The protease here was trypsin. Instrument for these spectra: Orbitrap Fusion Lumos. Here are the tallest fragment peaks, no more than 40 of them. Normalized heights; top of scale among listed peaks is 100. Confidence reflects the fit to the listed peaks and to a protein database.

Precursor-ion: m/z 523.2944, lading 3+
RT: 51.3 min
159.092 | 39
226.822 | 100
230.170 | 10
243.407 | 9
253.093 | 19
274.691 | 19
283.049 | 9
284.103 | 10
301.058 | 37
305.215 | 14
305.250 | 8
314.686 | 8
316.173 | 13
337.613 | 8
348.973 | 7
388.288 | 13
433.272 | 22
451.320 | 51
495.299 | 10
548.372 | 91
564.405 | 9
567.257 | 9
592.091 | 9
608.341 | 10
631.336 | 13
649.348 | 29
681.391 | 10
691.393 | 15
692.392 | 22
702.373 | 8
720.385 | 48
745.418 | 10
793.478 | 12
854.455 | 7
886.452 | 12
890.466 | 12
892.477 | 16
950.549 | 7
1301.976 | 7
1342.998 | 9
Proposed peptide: [TMTpro]-QESAWNPK[TMTpro]
Posterior probability: 98%
Mods: a TMTpro tag on the N-terminus and a TMTpro tag on K8
Chemical formula: C58[13C]14H112N14[15N]4O20
Calculated mass: 1566.8651 Da
Mass error: -2.4 ppm
Intensity explained: 46%
Order not fixed by the main ion series: E2-S3, W5-N6
Ion assignments: 548.372: y2, 451.320: y1, 720.385: b4, 159.092: imm W, 649.348: b3, 433.272: b1, 692.392: a4, 274.691: y2++, 305.215: intact tag, 631.336: b3-H2O, 702.373: b4-H2O